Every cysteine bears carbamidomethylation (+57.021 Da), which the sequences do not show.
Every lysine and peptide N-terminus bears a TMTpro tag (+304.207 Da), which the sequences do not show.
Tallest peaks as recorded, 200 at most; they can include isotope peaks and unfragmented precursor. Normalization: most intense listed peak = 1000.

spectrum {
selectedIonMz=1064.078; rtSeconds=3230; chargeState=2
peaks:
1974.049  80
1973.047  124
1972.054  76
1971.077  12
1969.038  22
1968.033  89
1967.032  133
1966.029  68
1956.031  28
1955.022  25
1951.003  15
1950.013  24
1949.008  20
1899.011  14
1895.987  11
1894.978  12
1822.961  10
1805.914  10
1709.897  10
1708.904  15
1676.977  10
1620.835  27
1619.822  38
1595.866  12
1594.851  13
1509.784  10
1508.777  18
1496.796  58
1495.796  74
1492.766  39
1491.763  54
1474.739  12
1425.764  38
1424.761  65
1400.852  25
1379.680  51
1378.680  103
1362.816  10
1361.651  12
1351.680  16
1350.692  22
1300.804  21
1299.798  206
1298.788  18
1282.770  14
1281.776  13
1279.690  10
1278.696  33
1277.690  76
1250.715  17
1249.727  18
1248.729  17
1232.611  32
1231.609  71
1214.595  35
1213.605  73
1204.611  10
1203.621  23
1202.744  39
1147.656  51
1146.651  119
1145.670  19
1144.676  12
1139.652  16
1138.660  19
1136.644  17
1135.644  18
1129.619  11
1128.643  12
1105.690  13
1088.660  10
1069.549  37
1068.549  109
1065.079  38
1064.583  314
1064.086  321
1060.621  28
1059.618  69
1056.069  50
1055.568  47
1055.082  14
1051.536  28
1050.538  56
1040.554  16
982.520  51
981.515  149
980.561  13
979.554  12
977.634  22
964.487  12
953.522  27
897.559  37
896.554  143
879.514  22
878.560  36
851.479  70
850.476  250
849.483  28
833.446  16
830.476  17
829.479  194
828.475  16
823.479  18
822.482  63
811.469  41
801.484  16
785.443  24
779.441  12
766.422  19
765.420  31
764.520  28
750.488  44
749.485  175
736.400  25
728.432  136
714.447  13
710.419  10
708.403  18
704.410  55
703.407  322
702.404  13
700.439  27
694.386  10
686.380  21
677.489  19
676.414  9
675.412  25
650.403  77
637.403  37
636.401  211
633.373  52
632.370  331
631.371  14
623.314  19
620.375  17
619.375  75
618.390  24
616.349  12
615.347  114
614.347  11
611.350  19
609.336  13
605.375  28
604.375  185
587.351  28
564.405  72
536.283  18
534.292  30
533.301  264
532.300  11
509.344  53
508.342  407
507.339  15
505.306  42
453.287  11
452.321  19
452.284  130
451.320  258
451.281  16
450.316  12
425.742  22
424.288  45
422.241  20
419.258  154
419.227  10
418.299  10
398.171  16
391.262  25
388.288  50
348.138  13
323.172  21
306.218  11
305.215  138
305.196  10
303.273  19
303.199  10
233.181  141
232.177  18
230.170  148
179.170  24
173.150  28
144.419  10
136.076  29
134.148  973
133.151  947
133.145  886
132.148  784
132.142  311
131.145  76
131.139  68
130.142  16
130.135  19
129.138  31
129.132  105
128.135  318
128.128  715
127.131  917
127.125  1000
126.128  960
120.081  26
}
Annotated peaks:
mz,ion
451.320,y1 +K
508.342,y2 +G
636.401,y3 +Q
749.485,y4 +L
896.554,y5 +F
1059.618,y6 +Y
1146.651,y7 +S
1277.690,y8 +M
1424.761,y9 +F
1495.796,y10 +A
1594.851,y11 +V
1708.904,y12 +N
419.258,b1 +N
533.301,b2 +N
632.370,b3 +V
703.407,b4 +A
850.476,b5 +F
981.515,b6 +M
1068.549,b7 +S
1231.609,b8 +Y
1378.680,b9 +F
1491.763,b10 +L
1619.822,b11 +Q
618.390,y3-H2O
619.375,y3-NH3
1128.643,y7-H2O
1129.619,y7-NH3
615.347,b3-NH3
686.380,b4-NH3
833.446,b5-NH3
964.487,b6-NH3
1050.538,b7-H2O
1213.605,b8-H2O
1361.651,b9-NH3
1474.739,b10-NH3
391.262,a1
505.306,a2
604.375,a3
675.412,a4
822.482,a5
953.522,a6
1040.554,a7
1203.621,a8
1350.692,a9
1055.082,parent-H2O²⁺
1055.568,parent-NH3²⁺
1064.086,parent²⁺
398.171,internal-SYF
120.081,immonium F
136.076,immonium Y
305.215,intact tag
126.128,reporter
127.125,reporter
127.131,reporter
128.128,reporter
128.135,reporter
129.132,reporter
129.138,reporter
130.135,reporter
130.142,reporter
131.139,reporter
131.145,reporter
132.142,reporter
132.148,reporter
133.145,reporter
133.151,reporter
134.148,reporter
306.218,intact tag iso1
452.321,y1 iso1
509.344,y2 iso1
605.375,a3 iso1
616.349,b3-NH3 iso1
620.375,y3-NH3 iso1
633.373,b3 iso1
637.403,y3 iso1
676.414,a4 iso1
704.410,b4 iso1
750.488,y4 iso1
823.479,a5 iso1
851.479,b5 iso1
897.559,y5 iso1
982.520,b6 iso1
1051.536,b7-H2O iso1
1056.069,parent-NH3²⁺ iso1
1060.621,y6 iso1
1064.583,parent²⁺ iso1
1065.079,parent²⁺ iso2
1069.549,b7 iso1
1147.656,y7 iso1
1232.611,b8 iso1
1278.696,y8 iso1
1279.690,y8 iso2
1379.680,b9 iso1
1425.764,y9 iso1
1492.766,b10 iso1
1496.796,y10 iso1
1595.866,y11 iso1
1620.835,b11 iso1
1709.897,y12 iso1
Candidate: NNVAFMSYFLQGK
Match confidence: probable
PTMs: only the fixed ones
Elemental formula: C86[13C]14H153N19[15N]4O25S
Theoretical neutral mass: 2126.1480 Da
Matched intensity: 81%
Protein: Coatomer subunit beta' (COPB2, P35606)
Location: 725-737
Protein's organism: Homo sapiens
Observed mass: 2126.141 Da
Probable co-eluting peptide: FGANAILGVSLAVCK, 2+, precursor 1064.63. Ions: y2 611.350, b4 694.386, y3 710.419, b5 765.420, y14 1676.977

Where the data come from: Organism(s): Homo sapiens. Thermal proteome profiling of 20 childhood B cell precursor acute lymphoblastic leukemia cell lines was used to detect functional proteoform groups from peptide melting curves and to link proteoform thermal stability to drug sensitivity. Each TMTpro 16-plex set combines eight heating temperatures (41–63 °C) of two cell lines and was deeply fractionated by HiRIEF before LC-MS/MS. The sample: material: cells; health: childhood B cell precursor acute lymphoblastic leukemia; extract: soluble protein after heat treatment; fraction: 56. The digest was prepared with trypsin. Tandem mass spectra were obtained on Q Exactive HF by means of HCD fragmentation.